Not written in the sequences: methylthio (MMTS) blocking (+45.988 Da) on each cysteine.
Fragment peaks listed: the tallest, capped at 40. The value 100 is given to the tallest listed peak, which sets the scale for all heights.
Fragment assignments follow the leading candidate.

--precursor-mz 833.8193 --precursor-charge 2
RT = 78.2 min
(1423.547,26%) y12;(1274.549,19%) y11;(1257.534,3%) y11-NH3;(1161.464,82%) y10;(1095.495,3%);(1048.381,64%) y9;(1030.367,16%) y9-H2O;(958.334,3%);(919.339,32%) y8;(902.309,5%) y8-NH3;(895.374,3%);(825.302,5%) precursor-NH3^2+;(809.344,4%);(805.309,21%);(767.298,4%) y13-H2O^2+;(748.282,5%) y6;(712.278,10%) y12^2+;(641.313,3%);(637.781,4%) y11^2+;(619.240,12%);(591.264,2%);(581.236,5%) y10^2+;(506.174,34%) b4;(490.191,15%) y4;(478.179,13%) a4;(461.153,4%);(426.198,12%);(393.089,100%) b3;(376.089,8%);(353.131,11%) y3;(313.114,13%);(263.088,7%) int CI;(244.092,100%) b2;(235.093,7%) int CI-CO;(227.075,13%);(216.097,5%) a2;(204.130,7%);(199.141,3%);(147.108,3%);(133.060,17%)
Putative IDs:
  DQCIIENGEEHCGK, probability 0.99
Molecular formula: C64H103N19O25S4
Calculated mass: 1665.6255 Da
Explained intensity: 81%
Protein match: Cytochrome c oxidase copper chaperone (HPBE_LOCUS16234, A0A183G432)
Organism: Heligmosomoides polygyrus
Neutral mass: 1665.624 Da

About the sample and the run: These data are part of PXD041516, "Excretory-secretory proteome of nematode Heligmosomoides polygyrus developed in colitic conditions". The sample was prepared from Heligmosomoides polygyrus bakeri. Conditions of this sample: material: excretory-secretory products; time: L4 stage (6 days post infection). Digestion was done with trypsin. Mass spectrometer used: LTQ Orbitrap Elite.